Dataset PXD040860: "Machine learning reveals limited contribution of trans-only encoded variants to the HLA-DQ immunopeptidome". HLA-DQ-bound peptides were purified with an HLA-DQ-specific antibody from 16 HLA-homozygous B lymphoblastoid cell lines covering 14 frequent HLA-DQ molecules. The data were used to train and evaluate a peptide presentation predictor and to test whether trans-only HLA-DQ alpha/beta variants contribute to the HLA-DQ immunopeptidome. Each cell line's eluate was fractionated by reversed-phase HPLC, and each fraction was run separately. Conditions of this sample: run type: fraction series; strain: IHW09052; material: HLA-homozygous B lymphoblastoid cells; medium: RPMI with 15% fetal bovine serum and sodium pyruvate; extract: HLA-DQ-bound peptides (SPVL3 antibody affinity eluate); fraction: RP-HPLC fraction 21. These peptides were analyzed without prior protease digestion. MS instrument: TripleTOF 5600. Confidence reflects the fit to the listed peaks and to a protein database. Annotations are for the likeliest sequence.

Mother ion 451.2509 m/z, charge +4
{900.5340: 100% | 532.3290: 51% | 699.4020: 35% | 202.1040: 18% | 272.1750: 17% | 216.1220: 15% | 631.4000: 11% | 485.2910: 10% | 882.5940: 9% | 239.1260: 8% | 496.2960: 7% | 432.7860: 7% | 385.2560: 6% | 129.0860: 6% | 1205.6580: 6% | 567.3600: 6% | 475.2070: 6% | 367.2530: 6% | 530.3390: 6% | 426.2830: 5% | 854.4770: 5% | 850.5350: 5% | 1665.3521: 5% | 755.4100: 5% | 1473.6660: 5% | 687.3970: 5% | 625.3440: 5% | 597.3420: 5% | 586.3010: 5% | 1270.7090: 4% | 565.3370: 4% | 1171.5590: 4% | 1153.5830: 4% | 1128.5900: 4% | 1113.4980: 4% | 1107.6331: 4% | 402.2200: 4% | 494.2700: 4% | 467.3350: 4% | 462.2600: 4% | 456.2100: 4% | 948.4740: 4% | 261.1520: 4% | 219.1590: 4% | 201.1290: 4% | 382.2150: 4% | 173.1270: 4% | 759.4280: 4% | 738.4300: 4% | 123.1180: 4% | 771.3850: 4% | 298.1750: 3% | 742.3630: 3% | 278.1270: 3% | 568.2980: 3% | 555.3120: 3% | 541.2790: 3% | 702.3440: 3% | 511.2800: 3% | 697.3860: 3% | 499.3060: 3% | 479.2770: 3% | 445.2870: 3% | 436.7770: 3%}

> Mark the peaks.
272.18,y(2)
385.26,y(3)
532.33,y(4)
631.40,y(5)
1205.66,y(11)
496.30,b(5)
597.34,b(6)
755.41,b(8)
854.48,b(9)
586.30,b(12) 2+
462.26,b(10)-H2O 2+
1153.58,b(12)-H2O

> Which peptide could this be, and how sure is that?
NGKPVTTGVSETVFLPR
Assignment confidence: 99%
Close rivals: n/a

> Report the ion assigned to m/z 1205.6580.
Assignment for m/z 1205.6580: y(11), i.e. the last 11 residues (TGVSETVFLPR), charge 1+.

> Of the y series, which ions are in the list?
y2, y3, y4, y5 and y11.

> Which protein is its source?
HLA class II histocompatibility antigen, DR alpha chain (HLA-DRA, P01903), residues 149 to 165.

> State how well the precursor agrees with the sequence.
That is an error of +0.6 ppm, since the calculated m/z is 451.2506.